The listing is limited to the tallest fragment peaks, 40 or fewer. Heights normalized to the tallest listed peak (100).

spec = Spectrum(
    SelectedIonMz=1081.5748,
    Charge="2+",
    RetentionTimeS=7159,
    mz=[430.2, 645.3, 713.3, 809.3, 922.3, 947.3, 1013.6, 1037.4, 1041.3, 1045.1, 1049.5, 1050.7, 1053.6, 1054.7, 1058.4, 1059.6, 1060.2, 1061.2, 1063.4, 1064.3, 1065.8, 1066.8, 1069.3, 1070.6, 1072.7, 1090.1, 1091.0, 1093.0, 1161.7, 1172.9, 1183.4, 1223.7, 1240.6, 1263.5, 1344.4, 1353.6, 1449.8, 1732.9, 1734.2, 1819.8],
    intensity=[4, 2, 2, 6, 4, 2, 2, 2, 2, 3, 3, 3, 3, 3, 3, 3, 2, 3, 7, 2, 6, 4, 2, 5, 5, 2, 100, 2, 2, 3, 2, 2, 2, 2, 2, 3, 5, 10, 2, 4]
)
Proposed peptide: [TMT6plex]-LSPGEWNNLIGATYIER
P(correct): 90%
Modified residues: a TMT 6/10/11-plex tag on the N-terminus; Formula: C95[13C]4H153N24[15N]O29; Calculated mass: 2161.1371 Da; Mass error: -0.9 ppm; Explained intensity: 19%; Cleavages seen: 6 of 16; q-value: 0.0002; Source protein: Threonine synthase-like 1 (Thnsl1, Q8BH55); Protein positions: 275-291; Protein's organism: Mus musculus; Observed mass: 2161.135 Da; Residues the ladder does not order: P3-E5, W6-N7, N8-L9, G11-R17
Peak assignments:
b2+ 430.2
b5+ 713.3
y7+ 809.3
y8+ 922.3
b7+ 1013.6
precursor-H2O++ 1072.7
b9+ 1240.6
b10+ 1353.6
y15+ 1732.9
y16+ 1819.8

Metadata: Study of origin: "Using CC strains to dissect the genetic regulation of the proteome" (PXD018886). Sample origin: Mus musculus. Sample details: material: liver; strain: Collaborative Cross inbred strains (mixed); mixed: 10 Collaborative Cross mice of both sexes plus pooled reference channel. Protease used: trypsin. Instrument used: Orbitrap Fusion Lumos. Fragmentation used: CID. Low-resolution MS/MS; allow 0.5 m/z on fragment masses.